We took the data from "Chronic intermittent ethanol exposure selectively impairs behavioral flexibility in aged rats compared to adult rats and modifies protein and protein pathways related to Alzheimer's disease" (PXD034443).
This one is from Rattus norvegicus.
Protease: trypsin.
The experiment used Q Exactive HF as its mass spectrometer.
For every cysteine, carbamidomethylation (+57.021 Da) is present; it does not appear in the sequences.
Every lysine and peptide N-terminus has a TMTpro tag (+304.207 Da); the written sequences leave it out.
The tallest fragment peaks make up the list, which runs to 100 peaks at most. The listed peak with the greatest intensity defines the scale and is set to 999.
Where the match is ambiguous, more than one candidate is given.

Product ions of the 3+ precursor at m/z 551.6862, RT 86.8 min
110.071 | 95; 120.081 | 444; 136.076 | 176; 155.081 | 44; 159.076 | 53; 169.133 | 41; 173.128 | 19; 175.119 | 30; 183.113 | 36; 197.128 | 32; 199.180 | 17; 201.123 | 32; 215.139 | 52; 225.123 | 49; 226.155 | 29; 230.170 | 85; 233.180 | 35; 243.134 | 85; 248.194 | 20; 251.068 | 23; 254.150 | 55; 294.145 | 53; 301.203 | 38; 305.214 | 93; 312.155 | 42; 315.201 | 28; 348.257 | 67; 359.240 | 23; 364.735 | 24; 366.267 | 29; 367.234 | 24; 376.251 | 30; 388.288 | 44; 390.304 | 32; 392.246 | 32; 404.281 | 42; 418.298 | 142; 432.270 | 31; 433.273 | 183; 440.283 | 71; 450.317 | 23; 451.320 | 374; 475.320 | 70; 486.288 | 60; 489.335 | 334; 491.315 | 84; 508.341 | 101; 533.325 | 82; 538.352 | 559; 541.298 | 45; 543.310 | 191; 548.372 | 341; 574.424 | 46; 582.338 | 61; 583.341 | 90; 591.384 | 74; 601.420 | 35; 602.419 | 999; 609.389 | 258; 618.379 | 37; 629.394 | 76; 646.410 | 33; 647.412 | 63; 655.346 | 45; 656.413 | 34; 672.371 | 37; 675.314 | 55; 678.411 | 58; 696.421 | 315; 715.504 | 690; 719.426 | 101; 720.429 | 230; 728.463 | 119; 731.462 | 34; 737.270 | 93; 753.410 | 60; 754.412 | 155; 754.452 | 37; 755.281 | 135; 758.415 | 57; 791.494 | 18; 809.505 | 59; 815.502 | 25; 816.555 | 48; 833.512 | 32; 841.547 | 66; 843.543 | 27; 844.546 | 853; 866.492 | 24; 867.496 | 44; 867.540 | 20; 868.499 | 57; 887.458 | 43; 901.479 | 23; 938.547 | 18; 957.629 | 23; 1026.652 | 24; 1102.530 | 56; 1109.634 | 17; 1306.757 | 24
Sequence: IALLELSASK - 99%
Mods: only the fixed ones
Cleavages seen: 9 of 9
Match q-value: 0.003
From protein: ERC protein 2 (Erc2, Q8K3M6)
Residues: 870-879
Protein's organism: Rattus norvegicus
Residues the ladder does not order: none
Fragment matches:
* 159.076 = internal SA
* 173.128 = internal LS-CO
* 183.113 = internal LS-H2O
* 201.123 = internal LS
* 215.139 = internal LE-CO
* 225.123 = internal LE-H2O
* 243.134 = internal LE
* 305.214 = intact tag
* 390.304 = a1+
* 418.298 = b1+
* 451.320 = y1+
* 489.335 = b2+
* 538.352 = y2+
* 574.424 = a3+
* 591.384 = y3-H2O+
* 602.419 = b3+
* 609.389 = y3+
* 618.379 = y9++
* 678.411 = y4-H2O+
* 696.421 = y4+
* 715.504 = b4+
* 791.494 = y5-H2O+
* 809.505 = y5+
* 816.555 = a5+
* 844.546 = b5+
* 938.547 = y6+
* 957.629 = b6+
* 1026.652 = b7-H2O+